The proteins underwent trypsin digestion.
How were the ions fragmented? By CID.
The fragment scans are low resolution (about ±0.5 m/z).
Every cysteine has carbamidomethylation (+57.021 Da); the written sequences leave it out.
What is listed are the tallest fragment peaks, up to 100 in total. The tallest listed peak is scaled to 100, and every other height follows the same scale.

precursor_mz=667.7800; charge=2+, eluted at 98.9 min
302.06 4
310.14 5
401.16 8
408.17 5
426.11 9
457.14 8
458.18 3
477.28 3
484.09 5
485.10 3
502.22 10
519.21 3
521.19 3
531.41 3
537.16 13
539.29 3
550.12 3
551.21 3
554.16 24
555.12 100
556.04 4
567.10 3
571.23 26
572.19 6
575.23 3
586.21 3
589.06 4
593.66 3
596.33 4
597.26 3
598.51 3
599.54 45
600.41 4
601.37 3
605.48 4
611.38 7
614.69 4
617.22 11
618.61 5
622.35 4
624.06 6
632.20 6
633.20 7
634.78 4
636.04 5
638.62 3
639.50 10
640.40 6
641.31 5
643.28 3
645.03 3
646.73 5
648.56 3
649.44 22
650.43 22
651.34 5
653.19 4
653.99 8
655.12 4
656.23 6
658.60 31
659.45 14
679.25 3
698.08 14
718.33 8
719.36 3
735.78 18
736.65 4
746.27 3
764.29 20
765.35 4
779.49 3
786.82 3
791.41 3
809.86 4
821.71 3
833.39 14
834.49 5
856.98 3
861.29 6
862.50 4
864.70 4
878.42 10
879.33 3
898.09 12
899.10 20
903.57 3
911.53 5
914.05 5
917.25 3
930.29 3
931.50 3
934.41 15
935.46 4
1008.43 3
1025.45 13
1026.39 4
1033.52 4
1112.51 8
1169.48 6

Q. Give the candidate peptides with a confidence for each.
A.
#1 DGEVTDFNFSGF (confidence 0.99)

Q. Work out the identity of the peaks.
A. {"658.60": "precursor-H2O++", "571.23": "y5", "554.16": "y5-NH3", "764.29": "b7", "934.41": "y8", "833.39": "y7", "1025.45": "b9", "617.22": "b6", "502.22": "b5", "878.42": "b8", "718.33": "y6", "457.14": "y4", "401.16": "b4", "1112.51": "b10", "572.19": "y5 13C", "861.29": "b8-NH3", "1169.48": "b11", "834.49": "y7 13C", "310.14": "y3", "935.46": "y8 13C", "302.06": "b3", "1033.52": "y9", "765.35": "b7 13C", "1026.39": "b9 13C", "1008.43": "b9-NH3", "746.27": "b7-H2O", "458.18": "y4 13C", "879.33": "b8 13C", "719.36": "y6 13C"}